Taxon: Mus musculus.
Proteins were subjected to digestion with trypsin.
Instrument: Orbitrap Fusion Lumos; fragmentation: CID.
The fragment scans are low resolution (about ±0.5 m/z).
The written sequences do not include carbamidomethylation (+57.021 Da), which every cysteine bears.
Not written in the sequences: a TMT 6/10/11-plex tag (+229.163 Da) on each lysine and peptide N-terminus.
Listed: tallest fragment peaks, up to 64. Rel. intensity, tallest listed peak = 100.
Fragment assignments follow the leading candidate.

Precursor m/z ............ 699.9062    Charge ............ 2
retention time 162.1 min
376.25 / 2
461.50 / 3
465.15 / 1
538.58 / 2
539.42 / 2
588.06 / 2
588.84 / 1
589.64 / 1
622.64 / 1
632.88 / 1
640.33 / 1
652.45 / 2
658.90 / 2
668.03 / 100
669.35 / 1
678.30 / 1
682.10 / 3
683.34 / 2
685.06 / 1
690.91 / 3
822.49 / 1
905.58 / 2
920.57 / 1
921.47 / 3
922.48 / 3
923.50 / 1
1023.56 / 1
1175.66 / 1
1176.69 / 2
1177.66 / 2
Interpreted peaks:
- y1, 376.25
- parent-H2O++, 690.91
Candidate peptides: {"SLM[Oxidation]GLFEK": 0.50}
Neutral mass: 1397.798 Da